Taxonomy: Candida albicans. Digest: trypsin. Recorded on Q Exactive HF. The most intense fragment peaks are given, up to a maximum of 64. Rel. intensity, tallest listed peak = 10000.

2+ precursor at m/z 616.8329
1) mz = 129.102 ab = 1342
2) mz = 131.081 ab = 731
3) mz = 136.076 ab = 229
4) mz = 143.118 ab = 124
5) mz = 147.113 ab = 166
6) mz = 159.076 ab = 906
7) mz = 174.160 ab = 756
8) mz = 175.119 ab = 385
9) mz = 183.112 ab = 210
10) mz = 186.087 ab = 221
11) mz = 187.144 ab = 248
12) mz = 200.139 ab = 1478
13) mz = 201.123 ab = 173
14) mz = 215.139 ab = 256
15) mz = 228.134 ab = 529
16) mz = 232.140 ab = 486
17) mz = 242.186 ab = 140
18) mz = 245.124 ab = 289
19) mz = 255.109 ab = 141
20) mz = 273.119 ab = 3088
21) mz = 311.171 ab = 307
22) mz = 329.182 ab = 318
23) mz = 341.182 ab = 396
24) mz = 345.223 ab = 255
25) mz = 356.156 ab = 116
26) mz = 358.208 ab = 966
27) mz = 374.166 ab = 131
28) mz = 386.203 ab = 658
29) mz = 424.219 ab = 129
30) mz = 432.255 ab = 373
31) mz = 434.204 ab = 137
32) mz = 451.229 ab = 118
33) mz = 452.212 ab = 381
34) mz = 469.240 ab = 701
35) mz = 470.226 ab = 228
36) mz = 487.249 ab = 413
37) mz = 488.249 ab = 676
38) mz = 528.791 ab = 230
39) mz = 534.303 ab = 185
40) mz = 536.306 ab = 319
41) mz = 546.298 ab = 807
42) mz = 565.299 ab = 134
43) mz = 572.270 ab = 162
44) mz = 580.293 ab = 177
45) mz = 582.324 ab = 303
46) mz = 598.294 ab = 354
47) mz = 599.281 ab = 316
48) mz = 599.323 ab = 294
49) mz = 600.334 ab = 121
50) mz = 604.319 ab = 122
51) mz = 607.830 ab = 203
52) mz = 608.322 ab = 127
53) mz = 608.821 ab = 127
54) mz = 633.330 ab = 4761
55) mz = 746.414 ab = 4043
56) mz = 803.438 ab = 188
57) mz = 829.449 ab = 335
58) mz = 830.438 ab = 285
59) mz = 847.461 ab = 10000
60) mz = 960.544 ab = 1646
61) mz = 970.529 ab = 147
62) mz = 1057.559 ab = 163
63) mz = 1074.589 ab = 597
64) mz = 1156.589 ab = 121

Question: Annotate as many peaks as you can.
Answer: 175.119 [y(1) +R], 232.140 [y(2) +G], 345.223 [y(3) +I], 432.255 [y(4) +S], 546.298 [y(5) +N], 633.330 [y(6) +S], 746.414 [y(7) +I], 847.461 [y(8) +T], 960.544 [y(9) +I], 1074.589 [y(10) +N], 159.076 [b(2) +SA], 273.119 [b(3) +N], 386.203 [b(4) +I], 487.249 [b(5) +T], 600.334 [b(6) +I], 829.449 [y(8)-H2O], 830.438 [y(8)-NH3], 1057.559 [y(10)-NH3], 528.791 [y(10)-H2O²⁺], 255.109 [b(3)-H2O], 469.240 [b(5)-H2O], 470.226 [b(5)-NH3], 582.324 [b(6)-H2O], 131.081 [a(2)], 245.124 [a(3)], 358.208 [a(4)], 607.830 [parent-H2O²⁺], 608.322 [parent-NH3²⁺], 183.112 [int. IS-H2O], 186.087 [int. AN], 187.144 [int. IT-CO], 200.139 [int. NI-CO], 201.123 [int. IS], 215.139 [int. IT], 228.134 [int. NI], 311.171 [int. NIT-H2O], 329.182 [int. NIT], 608.821 [parent-NH3²⁺ isotope]

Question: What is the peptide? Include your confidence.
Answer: SANITISNSIGR
Assignment confidence: 99%
Runners-up: n/a

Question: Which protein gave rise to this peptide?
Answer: Hsp70 chaperone Ssb (SSB1, Q5A397), residues 502 to 513.

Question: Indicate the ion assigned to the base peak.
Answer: The peak at m/z 847.461 comes from y(8), that is, the last 8 residues (TISNSIGR), charge 1+.